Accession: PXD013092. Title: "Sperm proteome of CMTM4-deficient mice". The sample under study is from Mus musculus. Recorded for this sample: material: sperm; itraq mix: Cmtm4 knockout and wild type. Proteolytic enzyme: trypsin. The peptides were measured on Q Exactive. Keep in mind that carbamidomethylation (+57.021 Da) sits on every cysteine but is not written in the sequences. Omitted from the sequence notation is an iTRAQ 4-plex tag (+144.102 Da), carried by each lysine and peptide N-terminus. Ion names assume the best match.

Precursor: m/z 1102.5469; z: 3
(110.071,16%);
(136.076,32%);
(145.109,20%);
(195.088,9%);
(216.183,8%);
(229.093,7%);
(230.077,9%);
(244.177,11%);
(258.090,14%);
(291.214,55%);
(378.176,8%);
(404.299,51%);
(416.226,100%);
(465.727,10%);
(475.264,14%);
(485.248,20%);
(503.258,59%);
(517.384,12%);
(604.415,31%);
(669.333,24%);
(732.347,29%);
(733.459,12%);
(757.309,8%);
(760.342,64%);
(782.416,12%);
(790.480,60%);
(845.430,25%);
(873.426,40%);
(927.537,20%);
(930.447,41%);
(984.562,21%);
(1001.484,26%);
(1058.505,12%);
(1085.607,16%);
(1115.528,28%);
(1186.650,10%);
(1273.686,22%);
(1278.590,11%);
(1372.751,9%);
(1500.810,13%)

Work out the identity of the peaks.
[(291.214, "y1 +K"), (404.299, "y2 +L"), (517.384, "y3 +I"), (604.415, "y4 +S"), (733.459, "y5 +E"), (790.480, "y6 +G"), (927.537, "y7 +H"), (984.562, "y8 +G"), (1085.607, "y9 +T"), (1186.650, "y10 +T"), (1273.686, "y11 +S"), (1372.751, "y12 +V"), (1500.810, "y14 +GA"), (244.177, "b1 +V"), (416.226, "b3 +GD"), (503.258, "b4 +S"), (760.342, "b6 +PC"), (873.426, "b7 +I"), (930.447, "b8 +G"), (1001.484, "b9 +A"), (1058.505, "b10 +G"), (1115.528, "b11 +G"), (1278.590, "b12 +Y"), (485.248, "b4-H2O"), (216.183, "a1"), (475.264, "a4"), (732.347, "a6"), (845.430, "a7"), (195.088, "internal-GH"), (229.093, "internal-NN"), (230.077, "internal-DN"), (258.090, "internal-PC"), (110.071, "H immonium"), (136.076, "Y immonium"), (145.109, "intact tag")]

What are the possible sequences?
VGDSPCIGAGGYADNNLGAVSTTGHGESILK
Certainty: confident, 99%
Runners-up: -

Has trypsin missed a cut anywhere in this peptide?
None were missed.

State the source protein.
Isoaspartyl peptidase/L-asparaginase (Asrgl1, Q8C0M9), residues 214 to 244.

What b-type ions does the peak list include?
b1, b3, b4, b6, b7, b8, b9, b10, b11 and b12.

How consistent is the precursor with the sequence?
The calculated value is m/z 1102.5485, and the resulting error is -1.5 ppm.